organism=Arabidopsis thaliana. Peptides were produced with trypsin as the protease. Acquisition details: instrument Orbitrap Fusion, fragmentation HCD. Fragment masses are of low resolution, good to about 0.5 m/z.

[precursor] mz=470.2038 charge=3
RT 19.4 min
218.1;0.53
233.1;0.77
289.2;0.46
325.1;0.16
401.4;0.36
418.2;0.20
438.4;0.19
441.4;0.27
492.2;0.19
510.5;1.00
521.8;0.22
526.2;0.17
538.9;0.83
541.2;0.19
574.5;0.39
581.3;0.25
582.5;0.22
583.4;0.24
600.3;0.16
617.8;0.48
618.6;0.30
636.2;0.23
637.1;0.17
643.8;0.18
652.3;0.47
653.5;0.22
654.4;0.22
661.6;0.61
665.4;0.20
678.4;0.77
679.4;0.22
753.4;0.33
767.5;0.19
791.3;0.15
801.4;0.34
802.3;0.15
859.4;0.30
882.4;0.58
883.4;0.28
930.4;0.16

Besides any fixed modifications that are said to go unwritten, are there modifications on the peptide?
No.

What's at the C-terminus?
Lysine, K.

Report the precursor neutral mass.
1407.590 Da, found by subtracting 1.00728 from the m/z and multiplying the difference by 3.

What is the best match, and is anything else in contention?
{"SSSAGHDDAYEAAK": "99%"}

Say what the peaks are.
218.1 → y2
289.2 → y3
418.2 → y4
581.3 → y5
652.3 → y6
767.5 → y7
882.4 → y8
510.5 → y9++
538.9 → y10++
574.5 → y11++
617.8 → y12++
661.6 → y13++
653.5 → y6 iso1
883.4 → y8 iso1

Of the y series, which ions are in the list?
y2, y3, y4, y5, y6, y7, y8, y9, y10, y11, y12 and y13.

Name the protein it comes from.
Cytochrome c oxidase subunit 6a, mitochondrial (COX6A, Q9T070), residues 30 to 43 (other genes whose proteins hold it: 3).